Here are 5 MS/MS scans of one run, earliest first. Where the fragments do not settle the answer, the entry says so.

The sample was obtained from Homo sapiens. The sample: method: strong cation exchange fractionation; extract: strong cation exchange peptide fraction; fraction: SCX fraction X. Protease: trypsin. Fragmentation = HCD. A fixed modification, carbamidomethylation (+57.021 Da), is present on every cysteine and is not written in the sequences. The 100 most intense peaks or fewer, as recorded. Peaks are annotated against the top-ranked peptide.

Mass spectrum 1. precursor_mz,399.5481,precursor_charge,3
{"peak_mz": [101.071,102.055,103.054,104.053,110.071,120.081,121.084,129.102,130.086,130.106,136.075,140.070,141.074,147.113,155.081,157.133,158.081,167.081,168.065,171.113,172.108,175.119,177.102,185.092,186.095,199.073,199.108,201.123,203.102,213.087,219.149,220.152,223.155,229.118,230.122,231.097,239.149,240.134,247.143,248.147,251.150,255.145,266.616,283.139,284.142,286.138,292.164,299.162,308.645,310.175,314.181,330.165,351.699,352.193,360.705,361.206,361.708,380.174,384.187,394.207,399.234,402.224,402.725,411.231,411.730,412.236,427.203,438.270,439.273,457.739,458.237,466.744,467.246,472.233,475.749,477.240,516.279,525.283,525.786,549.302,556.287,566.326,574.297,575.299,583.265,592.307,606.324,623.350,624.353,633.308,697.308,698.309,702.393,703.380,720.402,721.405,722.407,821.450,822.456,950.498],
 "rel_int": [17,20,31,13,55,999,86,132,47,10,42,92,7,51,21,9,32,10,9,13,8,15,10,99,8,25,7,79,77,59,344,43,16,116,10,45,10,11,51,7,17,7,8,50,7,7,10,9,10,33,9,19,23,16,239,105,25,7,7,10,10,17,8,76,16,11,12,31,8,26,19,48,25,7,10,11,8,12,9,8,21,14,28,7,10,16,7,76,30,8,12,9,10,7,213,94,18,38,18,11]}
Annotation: 147.113 [y1], 310.175 [y2], 438.270 [y3], 566.326 [y4], 623.350 [y5], 720.402 [y6], 360.705 [y6++], 821.450 [y7], 411.231 [y7++], 950.498 [y8], 475.749 [y8++], 525.283 [y9++], 247.143 [b2], 129.102 [y1-H2O], 130.086 [y1-NH3], 292.164 [y2-H2O], 549.302 [y4-NH3], 606.324 [y5-NH3], 703.380 [y6-NH3], 352.193 [y6-NH3++], 402.224 [y7-H2O++], 466.744 [y8-H2O++], 516.279 [y9-H2O++], 219.149 [a2], 155.081 [internal PG], 171.113 [internal TP-CO], 199.108 [internal TP], 201.123 [internal VE-CO], 203.102 [internal ET-CO], 213.087 [internal ET-H2O], 229.118 [internal VE], 231.097 [internal ET], 283.139 [internal PGQ], 314.181 [internal GQK], 330.165 [internal VET], 384.187 [internal TPGQ], 574.297 [internal PGQKY], 101.071 [imm Q], 102.055 [imm E], 120.081 [imm F], 136.075 [imm Y], 121.084 [imm F M+1], 130.106 [y1-H2O M+1], 220.152 [a2 M+1], 230.122 [internal VE M+1], 248.147 [b2 M+1], 284.142 [internal PGQ M+1], 361.206 [y6++ M+1], 361.708 [y6++ M+2], 402.725 [y7-H2O++ M+1], 411.730 [y7++ M+1], 439.273 [y3 M+1], 467.246 [y8-H2O++ M+1], 525.786 [y9++ M+1], 575.299 [internal PGQKY M+1], 624.353 [y5 M+1], 721.405 [y6 M+1], 722.407 [y6 M+2], 822.456 [y7 M+1]
Possible identities:
1. FVETPGQKYK (prob. 99%)

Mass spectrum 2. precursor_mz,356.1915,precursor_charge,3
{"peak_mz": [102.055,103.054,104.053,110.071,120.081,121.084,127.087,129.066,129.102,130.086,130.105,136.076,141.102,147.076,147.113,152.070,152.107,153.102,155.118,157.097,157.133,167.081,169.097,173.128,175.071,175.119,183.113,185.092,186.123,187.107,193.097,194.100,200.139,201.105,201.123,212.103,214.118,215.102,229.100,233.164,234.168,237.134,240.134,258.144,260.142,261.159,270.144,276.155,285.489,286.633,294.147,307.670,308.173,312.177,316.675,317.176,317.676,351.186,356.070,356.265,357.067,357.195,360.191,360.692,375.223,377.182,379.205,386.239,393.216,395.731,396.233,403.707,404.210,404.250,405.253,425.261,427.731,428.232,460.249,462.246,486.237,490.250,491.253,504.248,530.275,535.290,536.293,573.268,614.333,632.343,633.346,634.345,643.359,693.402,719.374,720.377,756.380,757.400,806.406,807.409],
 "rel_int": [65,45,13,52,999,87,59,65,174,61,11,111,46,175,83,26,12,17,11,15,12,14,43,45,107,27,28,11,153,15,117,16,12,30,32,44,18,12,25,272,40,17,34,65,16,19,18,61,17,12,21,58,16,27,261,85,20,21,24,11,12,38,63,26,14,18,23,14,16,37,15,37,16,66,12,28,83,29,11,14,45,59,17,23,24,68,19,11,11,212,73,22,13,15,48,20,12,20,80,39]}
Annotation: 147.113 [y1], 276.155 [y2], 404.250 [y3], 535.290 [y4], 632.343 [y5], 316.675 [y5++], 719.374 [y6], 360.191 [y6++], 806.406 [y7], 403.707 [y7++], 460.249 [y8++], 261.159 [b2], 129.102 [y1-H2O], 130.086 [y1-NH3], 258.144 [y2-H2O], 386.239 [y3-H2O], 614.333 [y5-H2O], 307.670 [y5-H2O++], 351.186 [y6-H2O++], 233.164 [a2], 147.076 [internal SS-CO], 157.097 [internal SP-CO], 167.081 [internal SP-H2O], 173.128 [internal IS-CO], 175.071 [internal SS], 183.113 [internal IS-H2O], 185.092 [internal SP], 201.105 [internal PM-CO], 201.123 [internal IS], 229.100 [internal PM], 260.142 [internal MK], 357.195 [internal PMK], 486.237 [internal PMKE], 102.055 [imm E], 104.053 [imm M], 120.081 [imm F], 121.084 [imm F M+1], 130.105 [y1-H2O M+1], 234.168 [a2 M+1], 308.173 [y5-H2O++ M+1], 317.176 [y5++ M+1], 317.676 [y5++ M+2], 360.692 [y6++ M+1], 404.210 [y7++ M+1], 405.253 [y3 M+1], 536.293 [y4 M+1], 633.346 [y5 M+1], 634.345 [y5 M+2], 720.377 [y6 M+1], 807.409 [y7 M+1]
Possible identities:
1. FISSPMKEK (prob. 99%)

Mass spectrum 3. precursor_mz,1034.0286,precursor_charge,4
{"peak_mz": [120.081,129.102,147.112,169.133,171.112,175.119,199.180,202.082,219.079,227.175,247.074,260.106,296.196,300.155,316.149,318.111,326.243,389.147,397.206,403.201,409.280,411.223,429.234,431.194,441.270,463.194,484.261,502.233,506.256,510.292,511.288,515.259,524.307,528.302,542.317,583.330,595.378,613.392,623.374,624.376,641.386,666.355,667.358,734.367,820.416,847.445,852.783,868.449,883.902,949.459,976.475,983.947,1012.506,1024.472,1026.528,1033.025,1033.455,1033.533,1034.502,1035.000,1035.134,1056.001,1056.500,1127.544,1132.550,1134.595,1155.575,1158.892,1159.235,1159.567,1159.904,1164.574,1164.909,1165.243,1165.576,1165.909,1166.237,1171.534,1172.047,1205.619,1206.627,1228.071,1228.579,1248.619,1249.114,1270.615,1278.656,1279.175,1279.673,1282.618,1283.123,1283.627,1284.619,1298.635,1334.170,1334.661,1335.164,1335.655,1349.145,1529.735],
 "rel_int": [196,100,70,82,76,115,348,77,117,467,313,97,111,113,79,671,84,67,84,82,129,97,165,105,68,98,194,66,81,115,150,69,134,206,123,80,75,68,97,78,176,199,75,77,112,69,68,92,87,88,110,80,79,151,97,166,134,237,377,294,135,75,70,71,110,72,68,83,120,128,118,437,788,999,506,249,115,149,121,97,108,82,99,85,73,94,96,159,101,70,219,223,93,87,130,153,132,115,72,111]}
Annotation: 175.119 [y1], 484.261 [y4], 583.330 [y5], 1026.528 [y10], 1155.575 [y11], 1132.550 [y32+++], 227.175 [b2], 326.243 [b3], 441.270 [b4], 528.302 [b5], 641.386 [b6], 510.292 [b5-H2O], 623.374 [b6-H2O], 199.180 [a2], 613.392 [a6], 300.155 [internal ADL], 316.149 [internal DSL], 511.288 [internal PPSTK], 120.081 [imm F], 624.376 [b6-H2O M+1]
Possible identities:
1. LLVDSLPPSTKPFQEAQSELNQAAADLNQ[Deamidated]SAGEVVHATR (prob. 70%)
2. LLVDSLPPSTKPFQEAQSELNQAAADLNQSAGEVVHATR isolated at M+1 (prob. 15%)

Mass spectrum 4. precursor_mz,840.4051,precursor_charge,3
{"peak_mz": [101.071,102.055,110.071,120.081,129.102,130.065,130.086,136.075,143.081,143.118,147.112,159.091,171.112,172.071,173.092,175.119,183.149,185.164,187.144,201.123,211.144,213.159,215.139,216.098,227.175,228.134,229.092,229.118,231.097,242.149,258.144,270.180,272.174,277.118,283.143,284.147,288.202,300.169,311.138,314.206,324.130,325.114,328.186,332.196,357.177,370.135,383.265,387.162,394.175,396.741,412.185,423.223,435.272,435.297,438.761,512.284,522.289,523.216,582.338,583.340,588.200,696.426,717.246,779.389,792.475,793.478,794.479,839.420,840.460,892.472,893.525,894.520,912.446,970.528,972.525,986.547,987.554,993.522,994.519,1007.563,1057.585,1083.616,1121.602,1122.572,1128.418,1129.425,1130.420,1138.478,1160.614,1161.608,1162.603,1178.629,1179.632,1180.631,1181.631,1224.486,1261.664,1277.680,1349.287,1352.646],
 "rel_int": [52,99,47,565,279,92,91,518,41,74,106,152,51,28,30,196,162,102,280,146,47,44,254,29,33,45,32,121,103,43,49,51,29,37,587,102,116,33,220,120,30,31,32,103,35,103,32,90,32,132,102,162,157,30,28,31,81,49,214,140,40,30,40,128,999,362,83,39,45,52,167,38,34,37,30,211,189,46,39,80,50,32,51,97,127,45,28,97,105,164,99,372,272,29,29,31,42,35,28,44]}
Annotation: 175.119 [y1], 288.202 [y2], 435.272 [y3], 582.338 [y4], 792.475 [y6], 396.741 [y6++], 893.525 [y7], 1007.563 [y8], 1121.602 [y9], 1178.629 [y10], 311.138 [b2], 412.185 [b3], 1128.418 [b9], 1160.614 [y10-H2O], 1161.608 [y10-NH3], 394.175 [b3-H2O], 523.216 [b4-H2O], 1224.486 [b10-NH3], 283.143 [a2], 172.071 [internal GN], 183.149 [internal PI-CO], 185.164 [internal LV-CO], 201.123 [internal DL-CO], 211.144 [internal PI], 213.159 [internal LV], 216.098 [internal NT], 229.092 [internal NN], 229.118 [internal DL], 231.097 [internal TE], 270.180 [internal LVG], 328.186 [internal DLV], 387.162 [internal GNNT], 102.055 [imm E], 120.081 [imm F], 136.075 [imm Y], 159.091 [imm W], 284.147 [a2 M+1], 583.340 [y4 M+1], 793.478 [y6 M+1], 794.479 [y6 M+2], 1129.425 [b9 M+1], 1130.420 [b9 M+2], 1162.603 [y10-NH3 M+1], 1179.632 [y10 M+1], 1180.631 [y10 M+2], 1181.631 [y10 M+3]
Possible identities:
1. FYTEDGNWDLVGNNTPIFFIR isolated at M+1 (prob. 90%)

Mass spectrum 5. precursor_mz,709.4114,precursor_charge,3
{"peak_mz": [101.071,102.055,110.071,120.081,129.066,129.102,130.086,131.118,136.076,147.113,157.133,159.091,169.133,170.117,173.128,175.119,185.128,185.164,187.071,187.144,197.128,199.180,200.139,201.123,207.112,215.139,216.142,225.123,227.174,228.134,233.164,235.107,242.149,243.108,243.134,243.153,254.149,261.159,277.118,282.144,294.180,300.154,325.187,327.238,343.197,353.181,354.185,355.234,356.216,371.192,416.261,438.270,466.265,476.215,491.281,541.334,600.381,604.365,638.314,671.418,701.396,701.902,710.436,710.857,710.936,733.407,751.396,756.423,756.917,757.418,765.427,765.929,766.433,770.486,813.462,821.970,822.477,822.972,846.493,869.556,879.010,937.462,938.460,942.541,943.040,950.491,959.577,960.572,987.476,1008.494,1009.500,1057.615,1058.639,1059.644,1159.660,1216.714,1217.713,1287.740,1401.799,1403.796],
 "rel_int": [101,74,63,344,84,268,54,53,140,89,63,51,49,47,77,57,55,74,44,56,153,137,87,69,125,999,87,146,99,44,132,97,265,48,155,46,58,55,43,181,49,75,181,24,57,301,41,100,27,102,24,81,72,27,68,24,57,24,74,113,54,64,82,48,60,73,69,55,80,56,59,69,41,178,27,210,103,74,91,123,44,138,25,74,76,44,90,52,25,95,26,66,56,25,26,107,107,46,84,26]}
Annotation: 147.113 [y1], 491.281 [y4], 604.365 [y5], 733.407 [y6], 846.493 [y7], 959.577 [y8], 1058.639 [y9], 1216.714 [y11], 1287.740 [y12], 1401.799 [y13], 701.396 [y13++], 765.427 [y14++], 821.970 [y15++], 942.541 [y18++], 243.134 [b2], 300.154 [b3], 371.192 [b4], 129.102 [y1-H2O], 130.086 [y1-NH3], 756.423 [y14-H2O++], 756.917 [y14-NH3++], 813.462 [y15-NH3++], 225.123 [b2-H2O], 282.144 [b3-H2O], 353.181 [b4-H2O], 466.265 [b5-H2O], 950.491 [b10-NH3], 102.055 [a1], 215.139 [a2], 343.197 [a4], 129.066 [internal GA], 157.133 [internal AI-CO], 173.128 [internal TV-CO], 185.128 [internal AI], 199.180 [internal IL-CO], 201.123 [internal TV], 227.174 [internal IL], 242.149 [internal LQ], 243.108 [internal QN], 355.234 [internal ILQ], 356.216 [internal ILE], 101.071 [imm Q], 216.142 [a2 M+1], 243.153 [internal LQ M+1], 354.185 [b4-H2O M+1], 701.902 [y13++ M+1], 757.418 [y14-NH3++ M+1], 765.929 [y14++ M+1], 766.433 [y14++ M+2], 822.477 [y15++ M+1], 822.972 [y15++ M+2], 943.040 [y18++ M+1], 960.572 [y8 M+1], 1059.644 [y9 M+1], 1217.713 [y11 M+1]
Possible identities:
1. EIGAILQNAGTVILELSKEK (prob. 90%)